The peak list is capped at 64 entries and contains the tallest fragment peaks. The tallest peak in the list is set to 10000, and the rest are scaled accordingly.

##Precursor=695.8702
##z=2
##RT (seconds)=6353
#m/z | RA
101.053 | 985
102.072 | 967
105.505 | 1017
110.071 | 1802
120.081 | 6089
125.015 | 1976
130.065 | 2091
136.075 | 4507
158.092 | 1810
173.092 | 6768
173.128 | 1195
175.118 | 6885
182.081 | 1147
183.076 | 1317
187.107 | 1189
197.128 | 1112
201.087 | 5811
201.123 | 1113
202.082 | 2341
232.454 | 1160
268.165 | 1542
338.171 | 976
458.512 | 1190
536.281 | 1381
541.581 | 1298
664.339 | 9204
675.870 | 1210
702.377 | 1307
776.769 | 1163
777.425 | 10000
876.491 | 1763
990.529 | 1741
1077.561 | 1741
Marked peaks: imm. F 120.081, y1-NH3 158.092, a2 173.092, int. LS-CO 173.128, y1 175.118, b2-H2O 183.076, b2 201.087, int. LS 201.123, int. SN 202.082, y4 536.281, y6 664.339, y7 777.425, y8 876.491, y9 990.529, y10 1077.561
Peptide candidates:
1. EALSNVLGAVFDR (very high)
Modifications: none; Chemical formula: C61H99N17O20; Precursor error: +0.4 ppm; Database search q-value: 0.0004; Order taken from the database: E1-A2, G8-A9, V10-D12

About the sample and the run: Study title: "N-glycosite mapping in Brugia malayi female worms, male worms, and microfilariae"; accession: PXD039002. The sample was prepared from Brugia malayi. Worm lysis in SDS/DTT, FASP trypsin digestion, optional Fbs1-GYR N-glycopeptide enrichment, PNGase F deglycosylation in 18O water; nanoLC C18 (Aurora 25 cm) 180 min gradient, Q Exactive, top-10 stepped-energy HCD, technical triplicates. The sample: material: whole worms; time: adult female; treatment: PNGase F deglycosylation in 18O water; extract: total tryptic peptides (no enrichment). Peptides were generated by digestion with trypsin. Precursors were fragmented using HCD; instrument: Q Exactive.